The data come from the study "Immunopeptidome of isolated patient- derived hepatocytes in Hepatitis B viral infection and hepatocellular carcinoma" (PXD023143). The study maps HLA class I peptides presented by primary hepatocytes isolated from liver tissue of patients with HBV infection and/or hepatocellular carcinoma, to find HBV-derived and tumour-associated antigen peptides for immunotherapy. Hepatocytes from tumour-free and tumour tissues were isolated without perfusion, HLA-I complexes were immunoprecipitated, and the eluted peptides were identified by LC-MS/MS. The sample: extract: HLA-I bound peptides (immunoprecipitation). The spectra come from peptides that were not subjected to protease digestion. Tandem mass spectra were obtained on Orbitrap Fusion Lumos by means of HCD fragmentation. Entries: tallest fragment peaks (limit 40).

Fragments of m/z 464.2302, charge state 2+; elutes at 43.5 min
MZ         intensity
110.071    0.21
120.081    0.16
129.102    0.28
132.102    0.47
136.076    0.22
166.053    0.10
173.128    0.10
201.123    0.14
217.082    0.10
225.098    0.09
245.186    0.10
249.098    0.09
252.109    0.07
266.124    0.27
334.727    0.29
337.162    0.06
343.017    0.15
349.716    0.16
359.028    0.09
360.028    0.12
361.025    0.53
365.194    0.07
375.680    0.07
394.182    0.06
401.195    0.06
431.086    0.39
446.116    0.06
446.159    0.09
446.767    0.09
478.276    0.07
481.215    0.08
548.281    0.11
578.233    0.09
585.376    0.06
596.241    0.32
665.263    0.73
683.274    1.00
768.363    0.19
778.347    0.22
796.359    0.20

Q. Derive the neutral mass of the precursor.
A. From (m/z − 1.00728) × 2 we get 926.446 Da.

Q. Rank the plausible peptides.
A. HQAGSDSLL (very strong, 99%)

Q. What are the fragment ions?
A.
110.071  imm. H
132.102  y1
173.128  internal-SL-CO
201.123  internal-SL
245.186  y2
249.098  b2-NH3
266.124  b2
337.162  b3
394.182  b4
481.215  b5
578.233  b6-H2O
596.241  b6
665.263  b7-H2O
683.274  b7
768.363  a8
778.347  b8-H2O
796.359  b8

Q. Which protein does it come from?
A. CCR4-NOT transcription complex subunit 7 (CNOT7, Q9UIV1), residues 225 to 233 (shared; other genes: 1).

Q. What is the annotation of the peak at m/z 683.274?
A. m/z 683.274 is identified as b7, representing the first 7 residues (HQAGSDS), charge 1+.

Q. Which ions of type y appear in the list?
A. y1 and y2.